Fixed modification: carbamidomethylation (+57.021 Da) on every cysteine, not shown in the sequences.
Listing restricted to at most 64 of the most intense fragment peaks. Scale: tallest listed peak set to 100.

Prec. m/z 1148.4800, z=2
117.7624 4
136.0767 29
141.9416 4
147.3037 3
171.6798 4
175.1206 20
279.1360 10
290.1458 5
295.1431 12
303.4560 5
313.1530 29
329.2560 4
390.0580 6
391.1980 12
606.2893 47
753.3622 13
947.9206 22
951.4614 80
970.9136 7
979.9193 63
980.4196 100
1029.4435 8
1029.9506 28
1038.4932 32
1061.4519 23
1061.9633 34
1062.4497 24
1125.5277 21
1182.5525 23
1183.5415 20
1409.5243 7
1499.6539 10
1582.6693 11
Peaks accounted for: 175.1206 y1+ +R | 290.1458 y2+ +D | 391.1980 y3+ +T | 606.2893 y5+ +SQ | 753.3622 y6+ +F | 951.4614 y8+ +PT | 1038.4932 y9+ +S | 1125.5277 y10+ +S | 1182.5525 y11+ +G | 1061.9633 y19++ | 1499.6539 y14-NH3+ | 295.1431 internal PSQ-H2O | 313.1530 internal PSQ | 136.0767 immonium Y
Best candidate: (ac)-MYPSQMNGYGSSPTFSQTDR, 90%
PTMs: acetylation on the N-terminus | Calculated monoisotopic mass: 2294.9572 Da | Share of listed intensity explained: 51% | Cleavages seen: 10 of 19 | Protein: Epidermal growth factor receptor kinase substrate 8 (EPS8, Q12929) | Protein positions: 14-33 | Precursor neutral mass: 2294.945 Da | Residues whose order the peaks leave open: Y2-Y9, P13-T14, S16-Q17

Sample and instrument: Sample organism: Homo sapiens. MS2 fragmentation method: HCD.